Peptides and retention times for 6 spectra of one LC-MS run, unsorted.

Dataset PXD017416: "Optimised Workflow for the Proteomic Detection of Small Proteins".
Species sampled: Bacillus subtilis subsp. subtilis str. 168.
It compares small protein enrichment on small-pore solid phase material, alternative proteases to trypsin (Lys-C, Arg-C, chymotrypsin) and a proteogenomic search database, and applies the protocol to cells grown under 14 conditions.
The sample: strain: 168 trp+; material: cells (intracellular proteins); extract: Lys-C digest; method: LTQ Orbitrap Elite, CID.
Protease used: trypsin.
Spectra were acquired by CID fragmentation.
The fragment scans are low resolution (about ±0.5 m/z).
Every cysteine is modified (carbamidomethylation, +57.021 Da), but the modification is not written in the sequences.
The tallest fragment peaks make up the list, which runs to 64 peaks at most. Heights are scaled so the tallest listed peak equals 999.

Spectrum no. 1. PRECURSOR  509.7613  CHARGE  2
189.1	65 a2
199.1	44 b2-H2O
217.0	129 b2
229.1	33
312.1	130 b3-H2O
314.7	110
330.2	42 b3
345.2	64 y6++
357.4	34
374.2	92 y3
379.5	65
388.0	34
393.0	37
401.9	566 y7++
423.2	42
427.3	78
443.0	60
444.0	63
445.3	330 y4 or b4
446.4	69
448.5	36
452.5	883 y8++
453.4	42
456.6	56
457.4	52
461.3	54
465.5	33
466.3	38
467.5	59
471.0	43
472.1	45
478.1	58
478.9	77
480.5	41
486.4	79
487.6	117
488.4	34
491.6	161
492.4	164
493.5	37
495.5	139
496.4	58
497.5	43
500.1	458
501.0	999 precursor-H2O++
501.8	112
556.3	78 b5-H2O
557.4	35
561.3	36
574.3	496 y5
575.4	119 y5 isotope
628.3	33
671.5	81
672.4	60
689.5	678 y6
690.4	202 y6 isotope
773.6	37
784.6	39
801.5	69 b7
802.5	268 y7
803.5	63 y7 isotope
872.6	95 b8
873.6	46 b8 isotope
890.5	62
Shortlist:
* DTLDEARAK, very high, 99%
Elution time: 12.8 minutes

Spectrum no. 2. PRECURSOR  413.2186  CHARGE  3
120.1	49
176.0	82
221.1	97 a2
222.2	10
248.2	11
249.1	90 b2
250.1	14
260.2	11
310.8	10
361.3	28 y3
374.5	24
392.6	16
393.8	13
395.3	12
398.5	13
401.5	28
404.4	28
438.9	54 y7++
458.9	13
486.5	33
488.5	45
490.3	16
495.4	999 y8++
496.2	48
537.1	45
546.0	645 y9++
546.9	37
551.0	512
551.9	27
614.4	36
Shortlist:
* FTLRDDELTK, very high, 99%
Elution time: 26.6 minutes

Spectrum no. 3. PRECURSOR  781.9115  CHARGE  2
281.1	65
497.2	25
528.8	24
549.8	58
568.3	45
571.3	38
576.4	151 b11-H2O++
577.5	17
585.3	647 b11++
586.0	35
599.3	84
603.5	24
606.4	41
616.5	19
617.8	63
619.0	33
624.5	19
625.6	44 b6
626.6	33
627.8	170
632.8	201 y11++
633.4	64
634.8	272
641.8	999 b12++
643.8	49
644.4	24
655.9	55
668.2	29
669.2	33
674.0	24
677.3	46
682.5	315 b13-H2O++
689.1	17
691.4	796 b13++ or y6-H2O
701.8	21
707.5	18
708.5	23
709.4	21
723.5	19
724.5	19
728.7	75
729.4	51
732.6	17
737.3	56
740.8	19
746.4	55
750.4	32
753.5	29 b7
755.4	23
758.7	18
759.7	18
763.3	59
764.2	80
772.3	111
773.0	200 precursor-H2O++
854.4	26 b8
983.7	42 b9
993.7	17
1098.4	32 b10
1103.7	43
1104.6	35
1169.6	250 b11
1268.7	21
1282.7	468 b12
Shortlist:
* LANVARQTEDAIVY, very high, 99%
Elution time: 31.1 minutes

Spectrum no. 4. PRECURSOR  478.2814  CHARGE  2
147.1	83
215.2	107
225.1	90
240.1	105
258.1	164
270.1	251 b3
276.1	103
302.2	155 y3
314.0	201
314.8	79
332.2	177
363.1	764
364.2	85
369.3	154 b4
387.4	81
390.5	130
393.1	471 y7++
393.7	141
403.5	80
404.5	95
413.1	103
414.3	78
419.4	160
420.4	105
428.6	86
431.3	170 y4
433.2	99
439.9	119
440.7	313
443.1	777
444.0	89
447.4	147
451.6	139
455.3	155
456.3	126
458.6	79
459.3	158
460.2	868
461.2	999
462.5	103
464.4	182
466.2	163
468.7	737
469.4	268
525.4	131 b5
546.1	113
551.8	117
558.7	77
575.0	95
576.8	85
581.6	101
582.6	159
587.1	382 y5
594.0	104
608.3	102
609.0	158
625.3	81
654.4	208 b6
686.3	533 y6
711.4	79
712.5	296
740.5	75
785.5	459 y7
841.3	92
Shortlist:
* GIVVREPSV, very high, 99%
Elution time: 24.2 minutes

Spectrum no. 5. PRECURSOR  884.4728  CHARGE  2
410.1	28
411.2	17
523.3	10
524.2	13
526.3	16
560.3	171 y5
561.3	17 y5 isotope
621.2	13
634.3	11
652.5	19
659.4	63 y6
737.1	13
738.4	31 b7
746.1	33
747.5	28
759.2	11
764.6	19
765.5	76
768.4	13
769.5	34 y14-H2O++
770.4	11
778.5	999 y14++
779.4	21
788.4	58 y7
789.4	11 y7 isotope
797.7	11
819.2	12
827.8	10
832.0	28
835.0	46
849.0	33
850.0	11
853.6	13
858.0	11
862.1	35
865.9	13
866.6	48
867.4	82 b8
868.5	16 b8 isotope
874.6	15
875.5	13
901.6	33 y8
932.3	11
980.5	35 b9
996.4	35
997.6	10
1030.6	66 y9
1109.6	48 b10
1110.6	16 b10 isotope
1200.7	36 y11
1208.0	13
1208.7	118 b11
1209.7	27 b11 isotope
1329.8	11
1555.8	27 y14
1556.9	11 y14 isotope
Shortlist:
* IVPEEGIEIEVPSQTK, very high, 99%
Elution time: 38.9 minutes

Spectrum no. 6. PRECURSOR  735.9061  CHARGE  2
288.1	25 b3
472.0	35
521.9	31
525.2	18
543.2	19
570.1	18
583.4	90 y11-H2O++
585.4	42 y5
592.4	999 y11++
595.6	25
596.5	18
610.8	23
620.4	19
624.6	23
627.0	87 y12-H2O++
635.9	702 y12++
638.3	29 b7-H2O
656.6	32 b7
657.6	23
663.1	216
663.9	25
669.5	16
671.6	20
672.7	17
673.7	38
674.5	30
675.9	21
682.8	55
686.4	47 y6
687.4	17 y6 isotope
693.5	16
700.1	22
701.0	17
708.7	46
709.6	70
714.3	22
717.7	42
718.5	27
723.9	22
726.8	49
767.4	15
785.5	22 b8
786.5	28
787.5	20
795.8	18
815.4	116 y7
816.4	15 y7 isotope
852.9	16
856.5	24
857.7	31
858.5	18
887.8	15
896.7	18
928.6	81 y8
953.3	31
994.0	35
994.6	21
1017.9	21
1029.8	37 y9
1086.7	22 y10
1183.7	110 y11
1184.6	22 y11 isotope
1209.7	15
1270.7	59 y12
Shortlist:
* SISPGTIETPLIDK, very high, 99%
Elution time: 37.9 minutes